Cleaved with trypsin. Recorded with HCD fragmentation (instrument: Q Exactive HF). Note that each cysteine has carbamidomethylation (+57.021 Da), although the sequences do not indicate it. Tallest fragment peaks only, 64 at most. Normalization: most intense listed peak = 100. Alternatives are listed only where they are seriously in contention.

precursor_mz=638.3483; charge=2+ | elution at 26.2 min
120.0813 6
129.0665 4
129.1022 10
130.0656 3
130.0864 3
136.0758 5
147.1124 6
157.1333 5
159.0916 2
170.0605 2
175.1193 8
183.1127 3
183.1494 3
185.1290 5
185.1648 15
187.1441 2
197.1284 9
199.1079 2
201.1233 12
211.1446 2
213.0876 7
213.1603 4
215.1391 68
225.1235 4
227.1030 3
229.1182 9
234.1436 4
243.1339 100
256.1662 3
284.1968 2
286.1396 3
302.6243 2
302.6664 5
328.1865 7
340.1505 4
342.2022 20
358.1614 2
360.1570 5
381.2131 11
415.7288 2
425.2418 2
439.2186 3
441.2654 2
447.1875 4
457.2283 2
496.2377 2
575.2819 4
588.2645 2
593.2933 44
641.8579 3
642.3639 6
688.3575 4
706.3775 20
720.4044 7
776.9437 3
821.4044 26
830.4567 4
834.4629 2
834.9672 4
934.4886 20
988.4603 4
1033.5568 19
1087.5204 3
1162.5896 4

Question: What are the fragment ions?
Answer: y1 147.1124; y2 234.1436; y3 381.2131; y4 496.2377; y5 593.2933; y6 706.3775; y7 821.4044; y8 934.4886; y9 1033.5568; y10 1162.5896; b2 243.1339; b3 342.2022; y1-18 129.1022; y1-17 130.0864; y5-18 575.2819; b2-18 225.1235; a2 215.1391; internal LP-28 183.1494; internal VI-28 185.1648; internal EV-28 201.1233; internal LP 211.1446; internal PD 213.0876; internal VI 213.1603; internal EV 229.1182; internal VID 328.1865; internal PDF 360.1570; internal PDFS 447.1875; internal EVID 457.2283; imm. F 120.0813

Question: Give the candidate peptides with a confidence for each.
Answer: IEVIDLPDFSK - confident

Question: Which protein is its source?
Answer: Uncharacterized protein (LOC100823061, A0A0Q3MQP5), residues 286 to 296.

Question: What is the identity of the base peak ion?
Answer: The peak at m/z 243.1339 comes from b2, that is, the first 2 residues (IE), charge 1+.

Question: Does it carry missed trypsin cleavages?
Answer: There are none.

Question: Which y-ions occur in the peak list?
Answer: y1, y2, y3, y4, y5, y6, y7, y8, y9 and y10.